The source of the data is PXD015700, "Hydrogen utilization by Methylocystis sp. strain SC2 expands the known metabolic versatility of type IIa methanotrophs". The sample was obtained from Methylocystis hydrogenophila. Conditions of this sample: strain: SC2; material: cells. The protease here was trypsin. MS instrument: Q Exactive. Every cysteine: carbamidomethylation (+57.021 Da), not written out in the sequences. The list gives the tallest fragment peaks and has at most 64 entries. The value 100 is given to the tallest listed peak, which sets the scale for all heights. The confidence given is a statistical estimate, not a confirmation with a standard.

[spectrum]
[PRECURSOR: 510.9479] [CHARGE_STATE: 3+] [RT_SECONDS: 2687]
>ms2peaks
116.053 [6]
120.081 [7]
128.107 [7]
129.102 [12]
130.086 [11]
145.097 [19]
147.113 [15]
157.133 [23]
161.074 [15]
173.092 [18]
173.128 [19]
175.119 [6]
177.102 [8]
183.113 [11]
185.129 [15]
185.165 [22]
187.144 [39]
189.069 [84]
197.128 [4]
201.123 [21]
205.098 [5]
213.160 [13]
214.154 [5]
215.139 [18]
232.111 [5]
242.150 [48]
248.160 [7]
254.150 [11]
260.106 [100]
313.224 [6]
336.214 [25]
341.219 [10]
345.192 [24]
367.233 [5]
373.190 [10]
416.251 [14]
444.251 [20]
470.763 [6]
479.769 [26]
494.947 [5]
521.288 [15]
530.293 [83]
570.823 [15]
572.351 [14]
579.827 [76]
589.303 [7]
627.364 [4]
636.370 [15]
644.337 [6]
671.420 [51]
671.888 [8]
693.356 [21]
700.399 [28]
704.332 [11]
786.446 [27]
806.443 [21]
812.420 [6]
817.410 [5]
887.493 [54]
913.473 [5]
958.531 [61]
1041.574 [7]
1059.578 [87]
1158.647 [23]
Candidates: {"MGAIVTATDVRPATK": "99%"}
Theoretical neutral mass: 1529.8236 Da
Error: -1.1 ppm
Share of listed intensity explained: 83%
Backbone bonds with an ion: 13 of 14
Measured neutral mass: 1529.822 Da
Stretches of unproven order: P12-A13
Annotated peaks:
y1 147.113
y2 248.160
y4 416.251
y5 572.351
y6 671.420
y6++ 336.214
y7 786.446
y8 887.493
y8++ 444.251
y9 958.531
y9++ 479.769
y10 1059.578
y10++ 530.293
y11 1158.647
y11++ 579.827
y12++ 636.370
y13++ 671.888
y14++ 700.399
b2 189.069
b3 260.106
b4 373.190
b7 644.337
y1-H2O 129.102
y1-NH3 130.086
y9-H2O++ 470.763
y10-H2O 1041.574
y10-H2O++ 521.288
y11-H2O++ 570.823
y12-H2O++ 627.364
a2 161.074
a3 232.111
internal TA-CO 145.097
internal AI-CO 157.133
internal TA 173.092
internal VT-CO 173.128
internal VT-H2O 183.113
internal AI 185.129
internal IV-CO 185.165
internal VT 201.123
internal IV 213.160
internal GAI 242.150
internal GAIV 341.219